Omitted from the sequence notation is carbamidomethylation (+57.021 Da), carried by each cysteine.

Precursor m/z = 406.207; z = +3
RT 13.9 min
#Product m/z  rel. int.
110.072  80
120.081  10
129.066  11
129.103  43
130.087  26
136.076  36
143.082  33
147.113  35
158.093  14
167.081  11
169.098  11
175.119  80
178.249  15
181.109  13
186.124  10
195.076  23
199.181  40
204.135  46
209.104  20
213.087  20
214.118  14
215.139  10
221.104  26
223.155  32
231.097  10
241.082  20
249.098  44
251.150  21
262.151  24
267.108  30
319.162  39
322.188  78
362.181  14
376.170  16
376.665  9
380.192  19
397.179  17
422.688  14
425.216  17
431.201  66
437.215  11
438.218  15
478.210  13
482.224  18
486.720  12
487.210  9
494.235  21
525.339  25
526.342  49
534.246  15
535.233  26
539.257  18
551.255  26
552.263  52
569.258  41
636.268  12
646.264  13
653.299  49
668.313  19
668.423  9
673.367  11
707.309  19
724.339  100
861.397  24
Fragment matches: [(175.119, "y(1) +R"), (262.151, "y(2) +S"), (425.216, "y(3) +Y"), (539.257, "y(4) +N"), (653.299, "y(5) +N"), (724.339, "y(6) +A"), (861.397, "y(7) +H"), (431.201, "y(7)++"), (552.263, "y(9)++ +IE"), (158.093, "y(1)-NH3"), (636.268, "y(5)-NH3"), (707.309, "y(6)-NH3"), (422.688, "y(7)-NH3++"), (486.720, "y(8)-H2O++"), (487.210, "y(8)-NH3++"), (199.181, "a(2)"), (362.181, "internal IEH-H2O"), (380.192, "internal IEH"), (110.072, "imm(H)"), (136.076, "imm(Y)")]
Proposed sequence: LIEHANNYSR
Certainty: 99%
Mods: none; Chemical formula: C52H81N17O17; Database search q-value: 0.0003; Neutral mass: 1215.599 Da; Order not shown by the fragments: I2-E3

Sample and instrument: The sample originates from Moorella thermoacetica ATCC 39073. Sample conditions: strain: ATCC 39073. The protein sample was treated with trypsin for digestion. MS/MS on Orbitrap Fusion Lumos, fragmentation by HCD.